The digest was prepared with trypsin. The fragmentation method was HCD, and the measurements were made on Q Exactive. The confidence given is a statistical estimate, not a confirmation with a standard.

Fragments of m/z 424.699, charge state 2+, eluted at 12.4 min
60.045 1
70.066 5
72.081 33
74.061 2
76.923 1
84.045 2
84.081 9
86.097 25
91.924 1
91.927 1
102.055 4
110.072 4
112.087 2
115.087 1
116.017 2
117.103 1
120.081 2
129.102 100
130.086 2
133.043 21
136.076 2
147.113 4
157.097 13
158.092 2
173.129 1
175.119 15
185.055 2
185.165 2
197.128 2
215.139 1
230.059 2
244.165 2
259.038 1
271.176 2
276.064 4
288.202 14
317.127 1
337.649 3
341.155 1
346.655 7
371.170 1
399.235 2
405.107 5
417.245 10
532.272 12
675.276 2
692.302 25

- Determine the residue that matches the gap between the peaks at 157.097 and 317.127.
  Here the gap is 160.030, a match for cysteine (C) with carbamidomethylation with its residue mass of 160.031.

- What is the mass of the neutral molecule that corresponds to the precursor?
  Using (m/z − 1.00728) × 2, the mass is 847.383 Da.

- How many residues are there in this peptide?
  Length: 7 residues.

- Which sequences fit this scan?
  GVC(cam)DELR (confident, 99%)

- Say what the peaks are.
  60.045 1 n/a
70.066 5 n/a
72.081 33 immonium V
74.061 2 n/a
76.923 1 n/a
84.045 2 immonium E-H2O
84.081 9 n/a
86.097 25 immonium L/I
91.924 1 n/a
91.927 1 n/a
102.055 4 immonium E
110.072 4 n/a
112.087 2 immonium R-NH3
115.087 1 n/a
116.017 2 n/a
117.103 1 n/a
120.081 2 n/a
129.102 100 a2
130.086 2 n/a
133.043 21 immonium C(cam)
136.076 2 n/a
147.113 4 n/a
157.097 13 b2
158.092 2 y1-NH3
173.129 1 n/a
175.119 15 y1
185.055 2 n/a
185.165 2 n/a
197.128 2 n/a
215.139 1 n/a
230.059 2 n/a
244.165 2 n/a
259.038 1 n/a
271.176 2 y2-NH3
276.064 4 internal C(cam)D
288.202 14 y2
317.127 1 b3
337.649 3 y5-H2O++
341.155 1 n/a
346.655 7 y5++
371.170 1 n/a
399.235 2 y3-H2O
405.107 5 internal C(cam)DE
417.245 10 y3
532.272 12 y4
675.276 2 y5-NH3
692.302 25 y5

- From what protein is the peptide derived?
  Pyruvate synthase subunit PorA (porA, F4LRY4, Tepidanaerobacter acetatoxydans), residues 278 to 284.

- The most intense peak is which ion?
  m/z 129.102 is a2: the first 2 residues (GV), charge 1+, minus CO.

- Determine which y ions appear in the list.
  y1, y2, y3, y4 and y5.

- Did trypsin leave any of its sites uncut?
  The peptide contains none.